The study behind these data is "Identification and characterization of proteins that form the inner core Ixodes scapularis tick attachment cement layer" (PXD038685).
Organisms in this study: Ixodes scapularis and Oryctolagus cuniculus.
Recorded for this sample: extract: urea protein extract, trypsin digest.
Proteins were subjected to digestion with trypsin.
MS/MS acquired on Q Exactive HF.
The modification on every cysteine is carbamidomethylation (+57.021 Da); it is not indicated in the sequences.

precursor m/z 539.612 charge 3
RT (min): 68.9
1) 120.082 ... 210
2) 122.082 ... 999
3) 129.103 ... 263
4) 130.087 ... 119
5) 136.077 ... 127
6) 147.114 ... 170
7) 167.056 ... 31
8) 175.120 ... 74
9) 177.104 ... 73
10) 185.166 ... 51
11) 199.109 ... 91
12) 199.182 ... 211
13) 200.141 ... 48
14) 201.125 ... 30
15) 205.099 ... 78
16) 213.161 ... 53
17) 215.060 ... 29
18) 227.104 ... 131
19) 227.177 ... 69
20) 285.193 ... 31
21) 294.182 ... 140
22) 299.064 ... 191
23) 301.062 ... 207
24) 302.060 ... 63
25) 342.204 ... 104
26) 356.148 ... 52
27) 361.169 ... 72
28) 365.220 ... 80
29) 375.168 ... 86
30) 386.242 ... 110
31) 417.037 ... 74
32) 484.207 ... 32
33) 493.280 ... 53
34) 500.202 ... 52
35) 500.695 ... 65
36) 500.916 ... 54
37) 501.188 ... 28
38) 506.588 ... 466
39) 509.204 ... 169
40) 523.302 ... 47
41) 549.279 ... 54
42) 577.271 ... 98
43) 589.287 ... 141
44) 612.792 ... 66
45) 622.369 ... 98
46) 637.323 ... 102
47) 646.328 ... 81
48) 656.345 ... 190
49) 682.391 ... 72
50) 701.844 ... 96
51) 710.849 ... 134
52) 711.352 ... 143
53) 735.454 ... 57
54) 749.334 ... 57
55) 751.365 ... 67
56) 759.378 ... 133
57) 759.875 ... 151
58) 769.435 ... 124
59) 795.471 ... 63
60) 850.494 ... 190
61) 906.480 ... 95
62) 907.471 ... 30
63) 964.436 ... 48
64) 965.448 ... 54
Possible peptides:
- VPEEQQHLYQAFK, near certain
Intensity explained: 40% | Cleavages seen: 10 of 12 | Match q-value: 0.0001 | Observed mass: 1615.814 Da | Residues the ladder does not order: E4-Q6
Peak identities:
- 147.114: y_1
- 294.182: y_2
- 365.220: y_3
- 493.280: y_4
- 656.345: y_5
- 769.435: y_6
- 906.480: y_7
- 646.328: y_10^2+
- 710.849: y_11^2+
- 759.378: y_12^2+
- 506.588: y_12^3+
- 129.103: y_1-H2O
- 130.087: y_1-NH3
- 637.323: y_10-H2O^2+
- 701.844: y_11-H2O^2+
- 356.148: PEE internal
- 484.207: PEEQ internal
- 120.082: imm F
- 136.077: imm Y
- 711.352: y_11^2+ iso1
- 759.875: y_12^2+ iso1